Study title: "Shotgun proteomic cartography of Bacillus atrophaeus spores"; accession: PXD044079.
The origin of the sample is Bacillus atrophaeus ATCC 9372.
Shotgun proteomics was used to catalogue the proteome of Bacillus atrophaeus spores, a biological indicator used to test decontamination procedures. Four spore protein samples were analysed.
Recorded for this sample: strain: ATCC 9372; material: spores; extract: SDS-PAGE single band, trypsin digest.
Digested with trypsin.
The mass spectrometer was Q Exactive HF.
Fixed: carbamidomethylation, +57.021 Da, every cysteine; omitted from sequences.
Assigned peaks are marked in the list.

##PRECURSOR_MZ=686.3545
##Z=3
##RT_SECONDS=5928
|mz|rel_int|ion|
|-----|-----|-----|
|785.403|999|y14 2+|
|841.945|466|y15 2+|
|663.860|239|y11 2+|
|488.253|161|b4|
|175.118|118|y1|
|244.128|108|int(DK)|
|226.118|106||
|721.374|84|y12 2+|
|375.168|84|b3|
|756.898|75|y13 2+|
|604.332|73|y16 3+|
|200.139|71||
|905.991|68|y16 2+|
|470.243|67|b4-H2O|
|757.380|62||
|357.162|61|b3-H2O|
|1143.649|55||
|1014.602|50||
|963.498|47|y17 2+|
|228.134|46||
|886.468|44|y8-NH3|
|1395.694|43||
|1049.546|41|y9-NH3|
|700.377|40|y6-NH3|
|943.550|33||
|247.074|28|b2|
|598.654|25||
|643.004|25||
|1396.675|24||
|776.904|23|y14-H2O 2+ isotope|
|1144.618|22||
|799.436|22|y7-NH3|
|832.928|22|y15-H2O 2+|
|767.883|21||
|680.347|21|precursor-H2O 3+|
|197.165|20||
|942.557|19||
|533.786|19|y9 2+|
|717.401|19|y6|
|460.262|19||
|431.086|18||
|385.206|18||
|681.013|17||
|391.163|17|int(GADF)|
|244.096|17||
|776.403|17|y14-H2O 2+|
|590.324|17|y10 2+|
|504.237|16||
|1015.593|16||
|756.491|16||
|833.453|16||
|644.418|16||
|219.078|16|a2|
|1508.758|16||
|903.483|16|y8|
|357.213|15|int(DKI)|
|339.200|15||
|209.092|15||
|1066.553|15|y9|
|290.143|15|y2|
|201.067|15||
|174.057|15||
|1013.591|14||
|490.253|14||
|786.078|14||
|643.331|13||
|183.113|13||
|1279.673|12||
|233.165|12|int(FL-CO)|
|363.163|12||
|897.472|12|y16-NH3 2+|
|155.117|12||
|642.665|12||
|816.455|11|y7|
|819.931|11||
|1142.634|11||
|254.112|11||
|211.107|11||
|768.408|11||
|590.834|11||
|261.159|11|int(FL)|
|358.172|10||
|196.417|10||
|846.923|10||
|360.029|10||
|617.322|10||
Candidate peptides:
1) MDKIGADFLYSVGTLRDR [high]
Modifications: none
Molecular formula: C90H145N25O28S
Theoretical neutral mass: 2056.0412 Da
Precursor mass error: +0.2 ppm
Intensity explained: 74%
Cleavages seen: 14 of 17
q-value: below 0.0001
From protein: Elongation factor G (fusA, A0ABN3ZF15)
Location: 137-154
Species: Bacillus atrophaeus
Order not fixed by the main ion series: G13-R16